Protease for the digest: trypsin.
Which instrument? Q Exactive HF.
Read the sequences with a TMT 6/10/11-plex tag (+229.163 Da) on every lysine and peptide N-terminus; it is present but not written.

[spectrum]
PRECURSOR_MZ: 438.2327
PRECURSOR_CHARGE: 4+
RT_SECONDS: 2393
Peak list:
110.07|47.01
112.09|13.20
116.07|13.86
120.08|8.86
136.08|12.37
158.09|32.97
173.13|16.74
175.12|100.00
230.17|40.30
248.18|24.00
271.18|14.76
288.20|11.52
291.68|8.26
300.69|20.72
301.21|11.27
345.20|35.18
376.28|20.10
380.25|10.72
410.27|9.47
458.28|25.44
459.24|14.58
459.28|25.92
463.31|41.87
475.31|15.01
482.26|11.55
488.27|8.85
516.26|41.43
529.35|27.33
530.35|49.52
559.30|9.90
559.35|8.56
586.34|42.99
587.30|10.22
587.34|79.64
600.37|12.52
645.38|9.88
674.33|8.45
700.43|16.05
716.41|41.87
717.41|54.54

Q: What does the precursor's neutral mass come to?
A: A neutral mass of 1748.902 Da follows from (m/z − 1.00728) × 4.

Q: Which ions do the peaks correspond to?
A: 110.07 -> H immonium, 463.31 -> y2, 516.26 -> b4, 230.17 -> whole tag, 345.20 -> b1, 300.69 -> y3 2+, 376.28 -> y1, 459.24 -> b3, 600.37 -> y3, 136.08 -> Y immonium, 482.26 -> y6 2+, 587.30 -> b5, 559.30 -> a5, 488.27 -> a4, 674.33 -> b6, 291.68 -> y3-H2O 2+

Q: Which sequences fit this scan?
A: DGGGASLAEYHSK
Conf.: 99%

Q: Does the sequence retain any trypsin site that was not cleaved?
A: No, none.

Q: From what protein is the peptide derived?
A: Apolipoprotein A-I (APOA1, A0A9L0RR06), residues 191 to 203.

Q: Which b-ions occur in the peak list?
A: b1, b3, b4, b5 and b6.

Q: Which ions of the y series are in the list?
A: y1, y2, y3 and y6.